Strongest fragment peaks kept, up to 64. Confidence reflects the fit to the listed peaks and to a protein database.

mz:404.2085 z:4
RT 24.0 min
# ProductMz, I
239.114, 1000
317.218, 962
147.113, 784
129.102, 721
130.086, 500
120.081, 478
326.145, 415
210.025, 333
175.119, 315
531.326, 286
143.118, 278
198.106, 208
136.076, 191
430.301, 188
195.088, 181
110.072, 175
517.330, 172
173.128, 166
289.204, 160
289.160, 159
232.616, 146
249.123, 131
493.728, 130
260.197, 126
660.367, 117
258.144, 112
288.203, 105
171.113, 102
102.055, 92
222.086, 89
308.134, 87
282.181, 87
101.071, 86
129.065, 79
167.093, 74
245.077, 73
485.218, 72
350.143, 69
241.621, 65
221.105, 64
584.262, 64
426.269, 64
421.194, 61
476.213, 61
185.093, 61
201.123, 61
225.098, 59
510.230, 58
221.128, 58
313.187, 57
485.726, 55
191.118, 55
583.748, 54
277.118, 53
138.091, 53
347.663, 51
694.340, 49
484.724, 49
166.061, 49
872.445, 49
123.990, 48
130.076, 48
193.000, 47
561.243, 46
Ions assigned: 239.11: b2, 317.22: y3, 147.11: y1, 129.10: y1-H2O, 130.09: y1-NH3, 326.15: b3, 143.12: internal IG-CO, 430.30: y4, 110.07: H immonium, 517.33: y5, 173.13: internal SI-CO, 260.20: y2, 258.14: internal SIG, 171.11: internal IG, 102.06: E immonium, 308.13: b3-H2O, 101.07: Q immonium, 245.08: internal DE, 485.22: b9(2+), 221.11: b2-H2O, 476.21: b9-H2O(2+), 185.09: internal SP, 201.12: internal SI, 225.10: internal HS, 510.23: b5
Interpretation: THSPSSKDEQSIGLK
Confidence: very strong
Other candidates: none
Modified residues: none | Precursor error: -0.5 ppm | Intensity explained: 59% | Cleavages seen: 9 of 14 | Measured neutral mass: 1612.805 Da | Residues whose order the peaks leave open: T1-H2, P4-S5, S6-E9

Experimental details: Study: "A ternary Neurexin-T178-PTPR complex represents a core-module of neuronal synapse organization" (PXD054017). Species listed for the study: Mus musculus and Rattus norvegicus. Digestion: trypsin.